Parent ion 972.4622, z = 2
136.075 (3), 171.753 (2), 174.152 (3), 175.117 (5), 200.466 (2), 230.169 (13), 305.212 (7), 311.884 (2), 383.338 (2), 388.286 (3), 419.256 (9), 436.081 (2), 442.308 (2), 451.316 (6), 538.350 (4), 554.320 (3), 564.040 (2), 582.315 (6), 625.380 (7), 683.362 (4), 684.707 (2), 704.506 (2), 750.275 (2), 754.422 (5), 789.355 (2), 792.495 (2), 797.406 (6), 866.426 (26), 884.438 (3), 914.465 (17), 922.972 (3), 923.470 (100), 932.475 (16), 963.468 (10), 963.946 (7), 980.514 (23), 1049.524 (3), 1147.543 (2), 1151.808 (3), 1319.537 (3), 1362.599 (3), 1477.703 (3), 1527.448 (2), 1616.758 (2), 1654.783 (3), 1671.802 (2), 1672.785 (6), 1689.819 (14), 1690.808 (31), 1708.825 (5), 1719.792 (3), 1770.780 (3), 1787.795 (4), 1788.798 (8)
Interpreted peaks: {"451.32": "y1 +K[TMTpro]", "538.35": "y2 +S", "625.38": "y3 +S", "754.42": "y4 +E", "980.51": "y6 +PE", "1362.60": "y9 +TNS[Phospho]", "419.26": "b1 +[TMTpro]-N", "582.32": "b2 +Y", "683.36": "b3 +T", "797.41": "b4 +N", "1319.54": "b8", "1049.52": "y7-H3PO4", "866.43": "b5-H3PO4", "554.32": "a2", "923.47": "prec-H3PO4²⁺", "963.95": "prec-NH3²⁺", "136.08": "immonium Y", "305.21": "whole tag"}
Proposed sequence: [TMTpro]-NYTNS[Phospho]PEESSK[TMTpro]
Estimated probability: 0.99
Molecular formula: C67[13C]14H129N16[15N]4O32P
Calculated monoisotopic mass: 1942.9170 Da
Share of listed intensity explained: 54%
Backbone bonds with an ion: 9 of 10
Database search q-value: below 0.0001
Measured neutral mass: 1942.910 Da

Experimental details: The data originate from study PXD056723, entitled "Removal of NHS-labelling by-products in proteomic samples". Species listed for the study: Homo sapiens and Bos taurus. Recorded for this sample: strain: Expi293; material: cell line tryptic peptides; treatment: pooled quench conditions; extract: phosphopeptide enriched (Zr IMAC); pooled channels: Tris, hydroxylamine, methylamine quench. The digestion used trypsin. Setup: Orbitrap Ascend, HCD.